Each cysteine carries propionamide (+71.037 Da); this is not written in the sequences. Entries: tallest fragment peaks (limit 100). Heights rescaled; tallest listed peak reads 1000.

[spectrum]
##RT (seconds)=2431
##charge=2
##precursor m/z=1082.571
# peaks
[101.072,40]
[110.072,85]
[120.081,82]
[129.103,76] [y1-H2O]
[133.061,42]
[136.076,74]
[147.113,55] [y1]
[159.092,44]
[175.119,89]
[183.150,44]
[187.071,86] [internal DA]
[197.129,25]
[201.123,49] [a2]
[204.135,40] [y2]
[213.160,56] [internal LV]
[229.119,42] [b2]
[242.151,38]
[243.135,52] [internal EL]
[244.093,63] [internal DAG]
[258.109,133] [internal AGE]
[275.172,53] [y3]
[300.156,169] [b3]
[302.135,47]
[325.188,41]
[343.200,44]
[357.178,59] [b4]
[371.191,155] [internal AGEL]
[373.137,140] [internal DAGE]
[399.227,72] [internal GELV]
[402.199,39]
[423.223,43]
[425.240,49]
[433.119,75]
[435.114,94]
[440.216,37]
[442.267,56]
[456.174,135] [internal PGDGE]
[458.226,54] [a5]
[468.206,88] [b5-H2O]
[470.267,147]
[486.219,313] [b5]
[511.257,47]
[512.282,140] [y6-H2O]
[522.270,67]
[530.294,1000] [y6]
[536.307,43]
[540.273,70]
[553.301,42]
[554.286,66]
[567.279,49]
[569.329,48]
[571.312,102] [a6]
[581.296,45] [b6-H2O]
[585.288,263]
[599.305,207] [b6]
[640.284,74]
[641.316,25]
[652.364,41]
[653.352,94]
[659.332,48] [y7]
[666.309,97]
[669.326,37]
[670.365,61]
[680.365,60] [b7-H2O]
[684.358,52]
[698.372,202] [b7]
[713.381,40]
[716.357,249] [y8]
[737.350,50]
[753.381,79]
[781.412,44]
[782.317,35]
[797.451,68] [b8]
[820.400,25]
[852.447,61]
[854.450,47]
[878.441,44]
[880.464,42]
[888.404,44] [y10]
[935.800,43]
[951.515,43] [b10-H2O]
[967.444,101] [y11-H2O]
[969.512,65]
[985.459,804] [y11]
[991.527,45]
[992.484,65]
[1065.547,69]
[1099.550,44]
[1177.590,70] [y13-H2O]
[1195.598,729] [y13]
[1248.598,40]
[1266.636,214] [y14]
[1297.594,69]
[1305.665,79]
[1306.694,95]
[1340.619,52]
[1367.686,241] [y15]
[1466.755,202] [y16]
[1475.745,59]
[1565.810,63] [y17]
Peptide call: LDAGELVVTAPLPGDGEPGTAGK (90%)
Calculated monoisotopic mass: 2163.1059 Da
Matched intensity: 64%
Backbone bonds with an ion: 17 of 22
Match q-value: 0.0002
Precursor neutral mass: 2163.127 Da
Residues the ladder does not order: L1-D2, P11-L12, G14-D15, P18-T20

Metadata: The protease used was trypsin. MS instrument: Q Exactive.